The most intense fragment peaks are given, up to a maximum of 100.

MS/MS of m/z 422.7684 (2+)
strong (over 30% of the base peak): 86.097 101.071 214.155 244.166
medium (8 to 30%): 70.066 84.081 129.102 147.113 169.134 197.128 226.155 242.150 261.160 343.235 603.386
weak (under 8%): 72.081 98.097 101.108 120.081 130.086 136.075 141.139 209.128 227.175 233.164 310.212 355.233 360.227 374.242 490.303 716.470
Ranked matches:
#1 [Carbamidomethyl]-AILFVPK [0.90]
Elemental formula: C42H69N9O9 | Explained intensity: 97% | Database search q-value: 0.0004 | Residues the ladder does not order: none
Annotation: y2 at 244.166; a2 at 214.155; a1 at 101.071; imm. L/I at 86.097; int. VP-CO at 169.134; y5 at 603.386; int. LF at 261.160; b2 at 242.150; y2-H2O at 226.155; int. VP at 197.128; y1-H2O at 129.102; imm. P at 70.066; y1 at 147.113; y3 at 343.235; imm. K-NH3 at 84.081; y4 at 490.303; int. LF-CO at 233.164; b3 at 355.233; imm. V at 72.081; int. ILF at 374.242; imm. F at 120.081; y1-NH3 at 130.086; int. LFV at 360.227; int. IL at 227.175; imm. K at 101.108; y6 at 716.470

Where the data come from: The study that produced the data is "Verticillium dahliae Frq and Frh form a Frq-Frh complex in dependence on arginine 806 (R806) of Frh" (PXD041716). The origin of the sample is Verticillium dahliae JR2. Conditions of this sample: strain: JR2; material: mycelium; medium: simulated xylem medium; time: 2 days; extract: GFP pull-down eluate. Enzymatic digestion was performed using trypsin. Run on Q Exactive HF. Peaks come from MaxQuant's processed lists, in which most multiply charged fragments are given as 1+.